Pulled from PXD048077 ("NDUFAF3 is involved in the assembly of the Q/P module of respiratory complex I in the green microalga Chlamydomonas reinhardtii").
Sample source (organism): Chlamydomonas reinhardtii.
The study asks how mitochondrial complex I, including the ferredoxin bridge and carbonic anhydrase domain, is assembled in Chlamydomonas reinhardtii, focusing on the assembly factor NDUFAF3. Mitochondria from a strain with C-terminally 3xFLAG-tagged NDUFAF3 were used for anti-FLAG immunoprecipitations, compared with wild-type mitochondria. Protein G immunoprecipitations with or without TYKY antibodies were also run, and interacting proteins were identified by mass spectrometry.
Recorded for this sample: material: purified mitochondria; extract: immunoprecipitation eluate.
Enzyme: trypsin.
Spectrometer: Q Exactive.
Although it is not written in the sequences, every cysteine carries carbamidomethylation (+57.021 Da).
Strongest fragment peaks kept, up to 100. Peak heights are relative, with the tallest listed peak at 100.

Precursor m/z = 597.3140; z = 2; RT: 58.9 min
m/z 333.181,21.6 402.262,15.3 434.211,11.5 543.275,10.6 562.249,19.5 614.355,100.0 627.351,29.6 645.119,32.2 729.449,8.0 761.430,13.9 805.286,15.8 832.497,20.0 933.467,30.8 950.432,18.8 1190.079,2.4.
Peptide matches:
1. LFGDFPAIEGK (0.90)
Chemical formula: C57H84N12O16 | Theoretical neutral mass: 1192.6128 Da | Error: +0.5 ppm | Share of listed intensity explained: 48% | Protein: F-ATPase gamma subunit (CHLRE_15g635850v5, A0A2K3CWG2) | Position in protein: 95-105 | Observed mass: 1192.613 Da | Residues whose order the peaks leave open: L1-F2, G3-D4, P6-I8, E9-K11
Fragment ions:
- 614.355: y6
- 933.467: y9
- 333.181: y3
- 761.430: y7